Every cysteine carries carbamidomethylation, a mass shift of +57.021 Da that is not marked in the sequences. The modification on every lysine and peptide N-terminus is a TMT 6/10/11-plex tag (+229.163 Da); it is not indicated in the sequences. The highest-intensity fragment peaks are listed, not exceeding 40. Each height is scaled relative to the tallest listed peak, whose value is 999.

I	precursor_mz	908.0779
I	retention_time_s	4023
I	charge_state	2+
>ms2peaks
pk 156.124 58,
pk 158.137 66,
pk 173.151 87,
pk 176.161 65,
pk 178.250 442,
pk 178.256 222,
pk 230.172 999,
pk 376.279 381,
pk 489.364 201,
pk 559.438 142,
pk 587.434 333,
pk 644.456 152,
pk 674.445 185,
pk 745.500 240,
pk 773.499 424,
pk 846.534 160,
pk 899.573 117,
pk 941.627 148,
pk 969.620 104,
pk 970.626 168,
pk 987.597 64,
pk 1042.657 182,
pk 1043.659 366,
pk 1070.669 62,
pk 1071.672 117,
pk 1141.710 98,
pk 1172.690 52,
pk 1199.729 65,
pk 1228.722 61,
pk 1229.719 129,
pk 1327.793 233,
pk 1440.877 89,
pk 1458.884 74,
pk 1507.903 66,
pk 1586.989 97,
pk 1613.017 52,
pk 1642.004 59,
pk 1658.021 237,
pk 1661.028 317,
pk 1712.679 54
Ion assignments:
376.28,y1
489.36,y2
674.45,y4
846.53,y6
1042.66,y8
1228.72,y10
587.43,b1
644.46,b2
773.50,b3
969.62,b5
1070.67,b6
1141.71,b7
559.44,a1
745.50,a3
941.63,a5
230.17,tag ion
Interpretation: KGEPVTAGQLK (very high, 99%)
Molecular formula: C73[13C]12H146N17[15N]3O22
Precursor mass error: +9.8 ppm
Bond coverage: 8 of 10
Protein: Formate--tetrahydrofolate ligase 2 (fhs2, Q24ZZ8)
Species: Desulfitobacterium hafniense
Measured neutral mass: 1814.141 Da

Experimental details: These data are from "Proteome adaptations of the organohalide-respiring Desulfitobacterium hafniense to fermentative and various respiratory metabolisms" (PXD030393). Sampled organism(s): Desulfitobacterium hafniense DCB-2. Proteolytic enzyme: trypsin. Acquisition details: instrument Orbitrap Fusion Lumos, fragmentation HCD.